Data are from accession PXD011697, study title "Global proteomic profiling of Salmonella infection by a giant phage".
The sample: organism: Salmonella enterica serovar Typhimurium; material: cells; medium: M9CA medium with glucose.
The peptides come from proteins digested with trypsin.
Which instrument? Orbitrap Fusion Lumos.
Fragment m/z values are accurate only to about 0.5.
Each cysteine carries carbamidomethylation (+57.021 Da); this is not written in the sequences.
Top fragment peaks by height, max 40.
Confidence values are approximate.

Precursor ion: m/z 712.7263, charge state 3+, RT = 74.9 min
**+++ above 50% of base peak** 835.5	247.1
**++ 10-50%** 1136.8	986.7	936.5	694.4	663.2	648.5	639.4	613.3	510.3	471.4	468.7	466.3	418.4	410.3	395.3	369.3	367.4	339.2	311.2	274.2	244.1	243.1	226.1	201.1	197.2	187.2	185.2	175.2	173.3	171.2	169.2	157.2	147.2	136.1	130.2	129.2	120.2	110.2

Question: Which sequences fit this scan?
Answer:
* IATTNSGELLSLTPVEHVVR (confidence 0.99)

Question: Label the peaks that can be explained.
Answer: 110.2 is imm H, 157.2 is a2 or y1-H2O, 175.2 is y1, 185.2 is b2, 187.2 is y3++, 274.2 is y2, 369.3 is b4-H2O, 418.4 is y7++, 510.3 is y4, 639.4 is y5, 835.5 is y7, 936.5 is y8, 1136.8 is y10

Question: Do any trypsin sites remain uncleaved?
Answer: No.

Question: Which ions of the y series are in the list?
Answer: y1, y2, y3, y4, y5, y7, y8 and y10.

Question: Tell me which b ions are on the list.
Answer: b2.